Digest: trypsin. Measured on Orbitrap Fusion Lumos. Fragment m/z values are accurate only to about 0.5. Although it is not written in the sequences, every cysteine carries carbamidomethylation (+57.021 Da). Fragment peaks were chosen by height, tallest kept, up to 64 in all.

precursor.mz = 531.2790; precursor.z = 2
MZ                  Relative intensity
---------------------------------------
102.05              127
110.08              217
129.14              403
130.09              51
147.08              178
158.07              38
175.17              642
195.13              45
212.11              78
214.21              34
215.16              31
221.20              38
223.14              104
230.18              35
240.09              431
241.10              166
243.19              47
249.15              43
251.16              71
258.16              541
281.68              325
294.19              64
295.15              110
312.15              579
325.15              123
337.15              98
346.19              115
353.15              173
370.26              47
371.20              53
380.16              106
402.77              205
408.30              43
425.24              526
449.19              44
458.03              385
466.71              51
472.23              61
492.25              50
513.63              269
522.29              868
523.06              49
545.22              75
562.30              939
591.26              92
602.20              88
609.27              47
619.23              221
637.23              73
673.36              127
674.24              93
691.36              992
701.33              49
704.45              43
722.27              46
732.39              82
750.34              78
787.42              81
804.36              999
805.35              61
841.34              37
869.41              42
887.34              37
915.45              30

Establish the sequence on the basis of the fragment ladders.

Precursor: m/z 531.2790; charge: 2+; neutral mass: 1060.543 Da.

From the C-terminus, the y series, with water plus one proton (19.018) as its origin:
y1 175.17: +156.15 = R
y2 312.15: +136.98 = H
y3 425.24: +113.09 = L/I
y4 562.30: +137.06 = H
y5 691.36: +129.06 = E
y6 804.36: +113.00 = L/I
Gap from the last y ion to MH+: 257.19 = a gap that may be A + W, or C(+57.02) + P, or E + K/Q, or R + T (this step gives no order)

Starting from a proton (1.007), the b series reads from the N-terminus:
b2 258.16: +257.15 = a gap that may be A + W, or C(+57.02) + P, or E + K/Q, or R + T (this step gives no order)
b3 371.20: +113.04 = L/I
b5 637.23: +266.03 = a gap that may be E + H (this step gives no order)
b6 750.34: +113.11 = L/I
b7 887.34: +137.00 = H
Mass difference, last b ion to MH+ minus H2O: 156.20 = R

That gives [257.15 Da]LEHLHR; these steps do not settle the rest. Each L may be isoleucine.

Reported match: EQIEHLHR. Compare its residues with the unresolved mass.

257.15: EQ, 257.101 by calculation
The whole peptide comes to 1060.541 Da, against 1060.543 measured.

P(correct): 0.99
Labelled peaks: [(102.05, "a1"), (110.08, "H immonium"), (158.07, "y1-NH3"), (175.17, "y1"), (230.18, "a2"), (240.09, "b2-H2O"), (258.16, "b2"), (281.68, "y4^2"), (294.19, "y2-H2O"), (295.15, "y2-NH3"), (312.15, "y2"), (337.15, "y5-H2O^2"), (346.19, "y5^2"), (353.15, "b3-H2O"), (371.20, "b3"), (402.77, "y6^2"), (408.30, "y3-NH3"), (425.24, "y3"), (466.71, "y7^2"), (472.23, "a4"), (522.29, "p-H2O^2"), (545.22, "y4-NH3"), (562.30, "y4"), (609.27, "a5"), (619.23, "b5-H2O"), (637.23, "b5"), (673.36, "y5-H2O"), (691.36, "y5"), (732.39, "b6-H2O"), (750.34, "b6"), (787.42, "y6-NH3"), (804.36, "y6"), (805.35, "y6+i"), (869.41, "b7-H2O"), (887.34, "b7"), (915.45, "y7-NH3")]